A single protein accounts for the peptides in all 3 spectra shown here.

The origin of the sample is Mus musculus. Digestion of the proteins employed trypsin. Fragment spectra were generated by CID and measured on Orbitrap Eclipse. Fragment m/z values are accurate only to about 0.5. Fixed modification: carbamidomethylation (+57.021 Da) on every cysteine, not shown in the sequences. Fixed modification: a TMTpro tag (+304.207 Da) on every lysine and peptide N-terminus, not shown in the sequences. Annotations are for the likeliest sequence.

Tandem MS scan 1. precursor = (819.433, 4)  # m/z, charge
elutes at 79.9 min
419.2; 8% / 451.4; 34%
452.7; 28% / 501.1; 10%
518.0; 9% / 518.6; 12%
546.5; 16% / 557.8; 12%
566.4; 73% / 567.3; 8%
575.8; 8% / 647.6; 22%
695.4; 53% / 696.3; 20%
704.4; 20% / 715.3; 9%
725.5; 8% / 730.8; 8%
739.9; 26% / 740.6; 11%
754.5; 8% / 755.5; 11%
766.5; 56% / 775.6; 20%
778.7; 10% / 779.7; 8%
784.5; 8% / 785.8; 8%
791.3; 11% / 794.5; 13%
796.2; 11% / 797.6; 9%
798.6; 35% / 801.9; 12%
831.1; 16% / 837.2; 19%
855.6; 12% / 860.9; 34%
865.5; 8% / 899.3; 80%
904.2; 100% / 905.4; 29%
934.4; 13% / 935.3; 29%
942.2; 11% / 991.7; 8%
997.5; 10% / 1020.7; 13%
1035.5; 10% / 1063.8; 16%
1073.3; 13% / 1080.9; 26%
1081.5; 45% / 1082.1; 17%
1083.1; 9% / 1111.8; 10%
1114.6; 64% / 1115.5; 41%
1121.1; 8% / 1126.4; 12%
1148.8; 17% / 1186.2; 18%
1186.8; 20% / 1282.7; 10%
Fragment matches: 451.4 (y1) | 566.4 (y2) | 695.4 (y3) | 766.5 (y4) | 1035.5 (y7) | 704.4 (y11++) | 860.9 (y14++) | 997.5 (y17++) | 1081.5 (y19++) | 1186.2 (y21++) | 546.5 (b2) | 775.6 (b4) | 1114.6 (b7) | 1282.7 (b9) | 899.3 (b14++) | 991.7 (b16++) | 1063.8 (b18++) | 730.8 (y12-H2O++) | 1111.8 (b19-H2O++) | 647.6 (b3 or y10++) | 567.3 (y2 iso1) | 696.3 (y3 iso1) | 1115.5 (b7 iso1)
Plausible peptides:
#1 LQTQEPLPAGSEQLANGSNPTAAEDK [99%]

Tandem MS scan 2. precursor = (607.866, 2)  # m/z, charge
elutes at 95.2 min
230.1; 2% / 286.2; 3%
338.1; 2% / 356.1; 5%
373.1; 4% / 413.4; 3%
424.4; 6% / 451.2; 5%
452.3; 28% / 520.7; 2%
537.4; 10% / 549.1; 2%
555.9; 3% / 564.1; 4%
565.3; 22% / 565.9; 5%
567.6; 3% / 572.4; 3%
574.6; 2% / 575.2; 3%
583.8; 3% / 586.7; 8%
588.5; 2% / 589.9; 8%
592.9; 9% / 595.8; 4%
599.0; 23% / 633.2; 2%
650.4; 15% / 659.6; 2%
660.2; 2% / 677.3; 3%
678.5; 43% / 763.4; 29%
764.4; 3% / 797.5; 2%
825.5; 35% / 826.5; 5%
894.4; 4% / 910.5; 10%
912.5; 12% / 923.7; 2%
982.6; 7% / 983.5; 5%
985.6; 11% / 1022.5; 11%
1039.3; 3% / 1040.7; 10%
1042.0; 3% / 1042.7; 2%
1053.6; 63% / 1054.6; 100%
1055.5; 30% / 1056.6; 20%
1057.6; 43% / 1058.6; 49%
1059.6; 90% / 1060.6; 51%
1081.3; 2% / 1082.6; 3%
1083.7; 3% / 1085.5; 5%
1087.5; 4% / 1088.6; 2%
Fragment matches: 650.4 (y5) | 763.4 (y6) | 452.3 (b1) | 565.3 (b2) | 678.5 (b3) | 825.5 (b4) | 912.5 (b5) | 1040.7 (b6) | 286.2 (y2-NH3) | 1022.5 (b6-H2O) | 424.4 (a1) | 537.4 (a2) | 797.5 (a4) | 599.0 (p-H2O++) | 764.4 (y6 iso1) | 826.5 (b4 iso1)
Plausible peptides:
#1 FIIFSQR [99%]

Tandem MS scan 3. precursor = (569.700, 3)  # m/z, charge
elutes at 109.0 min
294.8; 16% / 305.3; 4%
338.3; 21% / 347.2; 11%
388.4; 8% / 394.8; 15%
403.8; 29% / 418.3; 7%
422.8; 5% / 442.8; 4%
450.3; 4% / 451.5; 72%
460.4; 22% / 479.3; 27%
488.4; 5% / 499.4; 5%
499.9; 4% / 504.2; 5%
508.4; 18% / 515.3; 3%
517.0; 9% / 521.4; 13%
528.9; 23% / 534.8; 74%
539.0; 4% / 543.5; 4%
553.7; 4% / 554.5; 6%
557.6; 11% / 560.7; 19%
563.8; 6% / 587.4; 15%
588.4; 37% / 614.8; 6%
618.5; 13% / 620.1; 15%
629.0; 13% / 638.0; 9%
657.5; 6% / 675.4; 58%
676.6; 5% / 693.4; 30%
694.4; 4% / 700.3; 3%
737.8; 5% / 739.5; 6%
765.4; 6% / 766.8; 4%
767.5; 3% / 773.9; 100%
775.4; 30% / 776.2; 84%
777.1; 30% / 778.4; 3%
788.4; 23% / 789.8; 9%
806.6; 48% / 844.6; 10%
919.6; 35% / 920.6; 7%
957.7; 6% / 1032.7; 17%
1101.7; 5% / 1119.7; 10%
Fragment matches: 588.4 (y2) | 294.8 (y2++) | 675.4 (y3) | 338.3 (y3++) | 788.4 (y4) | 418.3 (b1) | 693.4 (b3) | 806.6 (b4) | 403.8 (b4++) | 919.6 (b5) | 460.4 (b5++) | 1032.7 (b6) | 517.0 (b6++) | 1119.7 (b7) | 560.7 (b7++) | 629.0 (b8++) | 657.5 (y3-H2O) | 1101.7 (b7-H2O) | 620.1 (b8-H2O++) | 394.8 (y4++ or b4-H2O++) | 451.5 (y5++ or y1) | 676.6 (y3 iso1) | 694.4 (b3 iso1) | 920.6 (b5 iso1)
Plausible peptides:
#1 IFQLLISHK [99%]

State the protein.
Retinal-specific phospholipid-transporting ATPase ABCA4 (Abca4, O35600).